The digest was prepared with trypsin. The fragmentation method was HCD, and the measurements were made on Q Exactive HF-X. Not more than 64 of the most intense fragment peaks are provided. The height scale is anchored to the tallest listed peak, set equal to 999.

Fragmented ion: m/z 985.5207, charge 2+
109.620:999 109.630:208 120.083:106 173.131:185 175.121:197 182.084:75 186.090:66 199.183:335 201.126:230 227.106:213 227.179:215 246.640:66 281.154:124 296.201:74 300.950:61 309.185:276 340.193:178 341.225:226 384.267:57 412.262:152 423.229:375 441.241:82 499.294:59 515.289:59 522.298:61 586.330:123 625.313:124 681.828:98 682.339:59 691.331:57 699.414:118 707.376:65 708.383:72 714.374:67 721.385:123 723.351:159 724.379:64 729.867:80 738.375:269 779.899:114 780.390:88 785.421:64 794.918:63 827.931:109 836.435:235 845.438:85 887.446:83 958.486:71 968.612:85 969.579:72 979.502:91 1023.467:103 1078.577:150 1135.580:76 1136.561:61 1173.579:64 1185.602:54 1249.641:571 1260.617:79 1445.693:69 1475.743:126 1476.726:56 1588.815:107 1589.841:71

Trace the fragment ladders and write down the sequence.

With a charge of 2+, the precursor at m/z 985.5207 amounts to 1969.027 Da as a neutral molecule.

y ladder (C-terminus first), start = water + proton (19.018):
y1 182.084: +163.066 = Y
y2 281.154: +99.070 = V
y? 721.385: +440.231 = unidentified residues
y? 1185.602: +464.217 = unidentified residues
Intact peptide (MH+) less the final y ion: 784.43 = unidentified residues

b series (read from the N-terminus; start 1.007, a proton):
b2 227.179: +226.172 = possibly L/I + L/I
b3 341.225: +114.046 = N
b4 412.262: +71.037 = A
b5 499.294: +87.032 = S
b6 586.330: +87.036 = S
b7 714.374: +128.044 = Q
b8 785.421: +71.047 = A
b10 979.502: +194.081 = a gap that fits G + H (order open)
b11 1078.577: +99.075 = V
b12 1135.580: +57.003 = G
b13 1249.641: +114.061 = N
b15 1475.743: +226.102 = a gap that fits E + P (order open)
b16 1588.815: +113.072 = L/I
Whole peptide (MH+, less water) minus the last b ion: 363.21 = unidentified residues

Joining the ladders at b 1588.815 and y 281.154: 101.07 = T

From these steps alone: (226.172 Da)NASSQA(194.081 Da)VGN(226.102 Da)LTVY. L = Leu or Ile.

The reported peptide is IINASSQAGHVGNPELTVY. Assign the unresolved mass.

II accounts for the 226.172 gap (calc. 226.168).
GH accounts for the 194.081 gap (calc. 194.080).
PE accounts for the 226.102 gap (calc. 226.095).
Total: 1968.991 Da calculated, 1969.027 Da from the precursor.

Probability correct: 99%
Ions assigned: [(182.084, "y1+"), (281.154, "y2+"), (721.385, "y6+"), (1185.602, "y11+"), (779.899, "y15++"), (227.179, "b2+"), (341.225, "b3+"), (412.262, "b4+"), (499.294, "b5+"), (586.330, "b6+"), (714.374, "b7+"), (785.421, "b8+"), (979.502, "b10+"), (1078.577, "b11+"), (1135.580, "b12+"), (1249.641, "b13+"), (625.313, "b13++"), (1475.743, "b15+"), (738.375, "b15++"), (1588.815, "b16+"), (794.918, "b16++"), (845.438, "b17++"), (729.867, "b15-NH3++"), (836.435, "b17-H2O++"), (199.183, "a2+"), (384.267, "a4+"), (340.193, "int(PEL)"), (441.241, "int(PELT)")]